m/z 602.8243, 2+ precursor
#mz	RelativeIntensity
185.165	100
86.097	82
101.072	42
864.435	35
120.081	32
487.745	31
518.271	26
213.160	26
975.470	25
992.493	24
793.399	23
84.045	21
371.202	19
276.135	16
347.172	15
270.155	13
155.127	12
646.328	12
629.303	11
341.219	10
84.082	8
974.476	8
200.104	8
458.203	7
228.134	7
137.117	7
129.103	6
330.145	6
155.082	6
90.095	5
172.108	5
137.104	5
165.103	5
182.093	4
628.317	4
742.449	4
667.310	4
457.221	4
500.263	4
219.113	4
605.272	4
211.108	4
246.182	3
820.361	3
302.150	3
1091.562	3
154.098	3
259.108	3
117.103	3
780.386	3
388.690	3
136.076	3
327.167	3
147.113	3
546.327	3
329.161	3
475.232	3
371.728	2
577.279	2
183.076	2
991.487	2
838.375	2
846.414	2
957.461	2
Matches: unidentified

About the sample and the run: Experimental condition: organism: none (cell-free translation system, Escherichia coli components); material: cell-free translation products (peptides). For digestion, trypsin was used. How were the spectra acquired? On Q Exactive, using HCD.